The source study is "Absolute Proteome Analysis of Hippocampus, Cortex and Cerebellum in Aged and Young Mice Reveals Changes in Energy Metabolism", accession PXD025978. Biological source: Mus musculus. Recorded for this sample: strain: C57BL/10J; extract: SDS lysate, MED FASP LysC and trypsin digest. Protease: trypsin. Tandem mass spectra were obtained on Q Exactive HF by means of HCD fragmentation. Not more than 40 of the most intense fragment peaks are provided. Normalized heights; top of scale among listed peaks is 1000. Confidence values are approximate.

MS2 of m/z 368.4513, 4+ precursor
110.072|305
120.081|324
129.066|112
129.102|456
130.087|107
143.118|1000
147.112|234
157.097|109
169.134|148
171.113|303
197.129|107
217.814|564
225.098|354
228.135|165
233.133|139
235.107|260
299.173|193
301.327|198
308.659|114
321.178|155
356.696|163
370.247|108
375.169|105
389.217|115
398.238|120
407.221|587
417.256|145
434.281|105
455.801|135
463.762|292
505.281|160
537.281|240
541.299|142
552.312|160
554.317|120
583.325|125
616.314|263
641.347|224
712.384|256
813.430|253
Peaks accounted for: 147.112 [y1] | 417.256 [y3] | 554.317 [y4] | 641.347 [y5] | 321.178 [y5++] | 712.384 [y6] | 356.696 [y6++] | 813.430 [y7] | 407.221 [y7++] | 463.762 [y8++] | 537.281 [y9++] | 171.113 [b2] | 299.173 [b4] | 398.238 [b5] | 129.102 [y1-H2O] | 130.087 [y1-NH3] | 505.281 [y9-CH4SO++] | 143.118 [a2] | 370.247 [a5] | 129.066 [int(AG)] | 157.097 [int(GV)] | 225.098 [int(SH)] | 228.135 [int(VAG)] | 375.169 [int(AGVM[Oxidation])] | 110.072 [imm(H)]
Proposed sequence: AVAGVM[Oxidation]ITASHNRK
Match confidence: 99%
Runners-up: none found
PTMs: oxidation on M6; Molecular formula: C61H107N21O19S; Error: -0.8 ppm; Share of listed intensity explained: 68%; From protein: Glucose 1,6-bisphosphate synthase (Pgm2l1, Q8CAA7); Residues: 166-179; Protein's organism: Mus musculus; Measured neutral mass: 1469.776 Da